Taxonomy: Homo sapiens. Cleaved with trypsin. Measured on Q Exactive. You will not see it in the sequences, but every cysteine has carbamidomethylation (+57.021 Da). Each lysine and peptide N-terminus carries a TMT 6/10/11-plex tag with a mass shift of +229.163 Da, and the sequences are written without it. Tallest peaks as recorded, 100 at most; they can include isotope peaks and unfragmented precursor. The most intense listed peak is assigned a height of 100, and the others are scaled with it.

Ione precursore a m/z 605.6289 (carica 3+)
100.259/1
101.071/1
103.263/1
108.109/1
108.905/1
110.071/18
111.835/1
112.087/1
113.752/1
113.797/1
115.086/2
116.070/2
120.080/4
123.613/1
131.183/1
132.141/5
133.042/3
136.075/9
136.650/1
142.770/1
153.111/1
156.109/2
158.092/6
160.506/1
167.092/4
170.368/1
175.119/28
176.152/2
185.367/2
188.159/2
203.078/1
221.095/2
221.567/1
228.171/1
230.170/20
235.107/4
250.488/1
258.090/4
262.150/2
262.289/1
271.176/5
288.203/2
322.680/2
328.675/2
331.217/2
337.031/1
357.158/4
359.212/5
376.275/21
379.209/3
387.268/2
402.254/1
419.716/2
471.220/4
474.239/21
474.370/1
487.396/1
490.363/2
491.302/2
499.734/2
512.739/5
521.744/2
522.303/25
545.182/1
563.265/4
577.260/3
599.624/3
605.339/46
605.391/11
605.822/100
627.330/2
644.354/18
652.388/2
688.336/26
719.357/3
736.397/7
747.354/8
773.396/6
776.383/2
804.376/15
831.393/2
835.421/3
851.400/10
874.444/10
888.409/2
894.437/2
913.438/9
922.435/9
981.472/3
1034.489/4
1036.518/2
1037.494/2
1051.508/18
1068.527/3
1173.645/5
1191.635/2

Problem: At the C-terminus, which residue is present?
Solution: Residue: arginine (R).

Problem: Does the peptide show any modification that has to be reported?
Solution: No modifications to list.

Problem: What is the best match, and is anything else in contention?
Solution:
#1 EDLCGHTEPCVLR, almost certain

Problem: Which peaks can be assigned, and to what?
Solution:
110.071  H immonium
112.087  R-17 immonium
133.042  C(cam) immonium
158.092  y1-17
175.119  y1
230.170  intact tag
258.090  internal PC
271.176  y2-17
288.203  y2
322.680  y5^2
331.217  a1
357.158  internal PCV
359.212  b1
387.268  y3
471.220  b6^2
474.239  b2
512.739  b7-18^2
521.744  b7^2
577.260  b8-18^2
599.624  precursor-18^3
627.330  y5-17
644.354  y5
719.357  a4
747.354  b4
773.396  y6
776.383  a5
804.376  b5
874.444  y7
1068.527  y9

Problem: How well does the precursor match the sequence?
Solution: Theory gives m/z 605.6291; the error is then -0.3 ppm.

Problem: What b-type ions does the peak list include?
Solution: b1, b2, b4, b5, b6 and b7.